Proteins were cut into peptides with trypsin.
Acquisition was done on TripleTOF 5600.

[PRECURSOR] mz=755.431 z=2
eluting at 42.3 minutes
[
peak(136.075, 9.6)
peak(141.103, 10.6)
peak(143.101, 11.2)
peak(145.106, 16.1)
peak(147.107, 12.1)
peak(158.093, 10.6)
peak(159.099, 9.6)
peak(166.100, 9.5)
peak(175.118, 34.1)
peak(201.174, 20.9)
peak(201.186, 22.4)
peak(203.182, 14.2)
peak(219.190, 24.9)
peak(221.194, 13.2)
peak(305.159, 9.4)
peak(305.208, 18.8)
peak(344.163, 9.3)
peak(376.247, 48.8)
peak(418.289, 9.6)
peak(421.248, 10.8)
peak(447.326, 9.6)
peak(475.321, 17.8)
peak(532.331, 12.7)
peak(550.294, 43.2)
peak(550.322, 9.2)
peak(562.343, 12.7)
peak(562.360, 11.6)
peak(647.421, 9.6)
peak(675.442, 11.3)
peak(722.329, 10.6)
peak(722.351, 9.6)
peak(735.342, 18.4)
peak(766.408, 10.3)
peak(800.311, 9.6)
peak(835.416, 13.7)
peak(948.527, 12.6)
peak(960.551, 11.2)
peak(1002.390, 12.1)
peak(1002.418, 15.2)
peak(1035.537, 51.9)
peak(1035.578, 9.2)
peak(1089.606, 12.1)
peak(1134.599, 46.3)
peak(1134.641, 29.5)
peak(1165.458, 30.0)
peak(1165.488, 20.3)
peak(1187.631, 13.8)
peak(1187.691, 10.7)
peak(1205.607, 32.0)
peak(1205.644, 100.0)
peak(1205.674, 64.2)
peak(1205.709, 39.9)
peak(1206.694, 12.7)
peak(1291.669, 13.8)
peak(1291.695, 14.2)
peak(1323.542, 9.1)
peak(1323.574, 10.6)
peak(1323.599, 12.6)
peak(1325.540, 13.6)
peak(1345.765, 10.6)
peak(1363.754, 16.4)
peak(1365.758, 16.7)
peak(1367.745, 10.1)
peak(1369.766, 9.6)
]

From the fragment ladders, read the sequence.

The precursor ion at m/z 755.431 carries charge 2+, so its neutral mass is 1508.847 Da.

y ladder from the C-terminus, baseline water + proton = 19.018:
y1 175.118: +156.100 = R
y3 421.248: +246.130 = a gap that fits F + V (order open)
y4 550.294: +129.046 = E
y6 722.351: +172.057 = a gap that fits D + G (order open)
y7 835.416: +113.065 = L/I
y9 1035.537: +200.121 = a gap that fits L/I + S, or T + V (order open)
y10 1134.599: +99.062 = V
Last y -> MH+ (whole peptide): 375.26 = A with the terminal +304.21

With a proton (1.007) as the starting point, the b ladder from the N-terminus reads:
b1 376.247: +375.240 = A with the terminal +304.21
b2 475.321: +99.074 = V
b3 562.343: +87.022 = S
b4 675.442: +113.099 = L/I
b? 1089.606: +414.164 = a gap of unknown composition
Last b -> MH+ - H2O (whole peptide): 402.24 = a gap of unknown composition

Sequence with mass gaps: [iTRAQ8plex]-AVSLL[gap 172.057]E[gap 246.130]R. I and L are not distinguished.

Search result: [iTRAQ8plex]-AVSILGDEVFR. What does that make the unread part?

GD accounts for the 172.057 gap (calc. 172.048).
VF accounts for the 246.130 gap (calc. 246.137).
Calculated mass 1508.851 Da; observed 1508.847 Da.

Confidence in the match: very high
Peaks accounted for:
m/z 1035.537: y9
m/z 376.247: b1
m/z 1134.599: y10
m/z 550.294: y4
m/z 175.118: y1
m/z 305.208: whole tag
m/z 475.321: b2
m/z 835.416: y7
m/z 562.343: b3
m/z 948.527: y8
m/z 1089.606: b8
m/z 675.442: b4
m/z 960.551: b7
m/z 421.248: y3
m/z 158.093: y1-17
m/z 722.351: y6
m/z 447.326: a2
m/z 305.159: y2-17